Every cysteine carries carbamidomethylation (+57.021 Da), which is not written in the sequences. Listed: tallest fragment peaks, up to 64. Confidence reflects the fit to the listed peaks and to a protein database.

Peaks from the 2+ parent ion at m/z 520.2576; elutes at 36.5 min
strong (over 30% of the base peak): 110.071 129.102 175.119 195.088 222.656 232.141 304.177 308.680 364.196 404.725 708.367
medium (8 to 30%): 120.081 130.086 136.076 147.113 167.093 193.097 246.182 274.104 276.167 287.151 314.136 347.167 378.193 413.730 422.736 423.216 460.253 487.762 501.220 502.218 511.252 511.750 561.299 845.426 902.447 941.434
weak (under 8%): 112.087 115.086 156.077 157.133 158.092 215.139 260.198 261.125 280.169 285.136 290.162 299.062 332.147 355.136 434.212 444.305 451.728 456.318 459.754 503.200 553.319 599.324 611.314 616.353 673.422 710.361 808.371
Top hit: HGHFTIN[Deamidated]GR - very strong, 99%
Mods: deamidation on N7
Elemental formula: C45H66N16O13
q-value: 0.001
Neutral mass: 1038.501 Da
Residues the ladder does not order: none
Annotated peaks: 175.12 y1; 232.14 y2; 347.17 y3; 460.25 y4; 561.30 y5; 708.37 y6; 845.43 y7; 423.22 y7++; 902.45 y8; 451.73 y8++; 195.09 b2; 332.15 b3; 808.37 b7; 158.09 y1-NH3; 314.14 b3-H2O; 167.09 a2; 511.25 precursor-H2O++; 110.07 immonium H; 112.09 immonium R-NH3; 120.08 immonium F

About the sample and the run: Cleaved with trypsin. Acquisition: HCD on Orbitrap Exploris 480.